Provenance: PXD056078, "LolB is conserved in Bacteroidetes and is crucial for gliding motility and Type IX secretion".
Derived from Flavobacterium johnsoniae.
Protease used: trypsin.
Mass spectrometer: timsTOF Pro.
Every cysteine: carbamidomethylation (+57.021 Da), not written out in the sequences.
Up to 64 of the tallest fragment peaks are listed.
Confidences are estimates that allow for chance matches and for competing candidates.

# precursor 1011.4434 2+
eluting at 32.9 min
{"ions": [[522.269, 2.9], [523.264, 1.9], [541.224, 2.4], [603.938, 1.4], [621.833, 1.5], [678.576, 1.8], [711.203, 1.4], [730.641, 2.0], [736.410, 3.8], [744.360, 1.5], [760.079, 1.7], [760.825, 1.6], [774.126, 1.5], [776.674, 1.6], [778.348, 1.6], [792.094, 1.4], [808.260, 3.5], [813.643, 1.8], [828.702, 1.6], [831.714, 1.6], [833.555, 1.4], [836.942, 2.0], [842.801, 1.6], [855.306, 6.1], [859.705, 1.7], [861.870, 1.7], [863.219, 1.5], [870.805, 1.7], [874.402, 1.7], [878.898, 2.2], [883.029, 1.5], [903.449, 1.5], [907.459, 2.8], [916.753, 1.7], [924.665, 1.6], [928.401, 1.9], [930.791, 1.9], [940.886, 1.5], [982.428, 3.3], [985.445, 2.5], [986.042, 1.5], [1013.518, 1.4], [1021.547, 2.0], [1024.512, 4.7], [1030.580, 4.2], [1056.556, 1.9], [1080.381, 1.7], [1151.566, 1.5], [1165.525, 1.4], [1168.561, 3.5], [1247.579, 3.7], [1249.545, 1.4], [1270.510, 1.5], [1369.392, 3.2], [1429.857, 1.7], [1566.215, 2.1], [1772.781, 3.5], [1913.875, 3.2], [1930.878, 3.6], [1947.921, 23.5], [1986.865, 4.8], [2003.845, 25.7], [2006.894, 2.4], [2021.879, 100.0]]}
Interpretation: SYSEGDNTNFGNTINFNK
P(correct): 90%
Modifications: none; Formula: C86H124N24O33; Monoisotopic mass: 2020.8763 Da; Matched intensity: 41%; Bonds covered: 5 of 17; From protein: Outer membrane receptor proteins, mostly Fe transport (SAMN05444388_113112, A0A1M5UEQ7); Residues: 428-445
Ion assignments:
522.269: y4
736.410: y6
778.348: y14²⁺
907.459: y8
1151.566: y10-NH3
1168.561: y10
2021.879: precursor